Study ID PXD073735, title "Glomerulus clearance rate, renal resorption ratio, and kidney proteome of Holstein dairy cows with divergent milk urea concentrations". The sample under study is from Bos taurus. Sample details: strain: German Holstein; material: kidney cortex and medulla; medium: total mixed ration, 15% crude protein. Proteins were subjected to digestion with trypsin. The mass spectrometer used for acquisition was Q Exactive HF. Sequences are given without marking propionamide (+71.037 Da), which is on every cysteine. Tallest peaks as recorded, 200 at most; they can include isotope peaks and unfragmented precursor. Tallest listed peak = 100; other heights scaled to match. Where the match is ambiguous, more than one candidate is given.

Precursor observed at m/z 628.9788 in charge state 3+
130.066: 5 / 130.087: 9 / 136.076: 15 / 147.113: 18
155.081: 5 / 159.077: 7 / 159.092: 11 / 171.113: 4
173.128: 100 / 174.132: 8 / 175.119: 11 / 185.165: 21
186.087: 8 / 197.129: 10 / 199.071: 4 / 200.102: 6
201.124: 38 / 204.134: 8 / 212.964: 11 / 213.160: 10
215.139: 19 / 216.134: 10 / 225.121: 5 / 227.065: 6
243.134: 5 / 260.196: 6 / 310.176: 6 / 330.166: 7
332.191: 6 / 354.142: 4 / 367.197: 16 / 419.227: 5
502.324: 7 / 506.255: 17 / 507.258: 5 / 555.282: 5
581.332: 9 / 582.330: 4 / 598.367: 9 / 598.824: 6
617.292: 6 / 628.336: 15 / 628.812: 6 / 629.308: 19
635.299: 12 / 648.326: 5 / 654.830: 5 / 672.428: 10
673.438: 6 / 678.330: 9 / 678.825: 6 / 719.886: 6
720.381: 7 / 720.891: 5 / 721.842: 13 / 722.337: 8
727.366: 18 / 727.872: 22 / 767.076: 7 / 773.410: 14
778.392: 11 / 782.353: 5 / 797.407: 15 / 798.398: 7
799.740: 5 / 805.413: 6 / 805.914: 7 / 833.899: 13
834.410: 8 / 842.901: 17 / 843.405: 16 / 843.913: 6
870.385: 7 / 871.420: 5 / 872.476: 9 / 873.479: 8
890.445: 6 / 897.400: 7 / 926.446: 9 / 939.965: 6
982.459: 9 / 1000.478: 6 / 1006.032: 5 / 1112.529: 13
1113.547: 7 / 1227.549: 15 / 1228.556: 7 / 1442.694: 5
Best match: SLEISKDWESETIGYK (0.99)
Molecular formula: C84H129N19O30
Precursor error: -0.4 ppm
Matched intensity: 52%
Protein: Cordon-bleu WH2 repeat protein like 1 (COBLL1, A0A3Q1NNE9)
Location: 820-835
Taxon: Bos taurus
Neutral mass: 1883.915 Da
Stretches of unproven order: S1-L2, S10-E11, T12-I13
Peak assignments: y1 = 147.113, y2 = 310.176, y3 = 367.197, y5 = 581.332, y7 = 797.407, y8 = 926.446, y9 = 1112.529, y10 = 1227.549, y11^2 = 678.330, y12 = 1442.694, y12^2 = 721.842, y13^2 = 778.392, y14^2 = 842.901, b2 = 201.124, b3 = 330.166, b7 = 773.410, y1-17 = 130.087, y14-18^2 = 833.899, y15-18^2 = 890.445, a2 = 173.128, int. IG = 171.113, int. TI-18 = 197.129, int. TI = 215.139, int. SK = 216.134, int. LE-18 = 225.121, int. LE = 243.134, imm(Y) = 136.076, imm(W) = 159.092, a2 M+1 = 174.132, y5 M+1 = 582.330, y12^2 M+1 = 722.337, y14^2 M+1 = 843.405, y14^2 M+2 = 843.913, y10 M+1 = 1228.556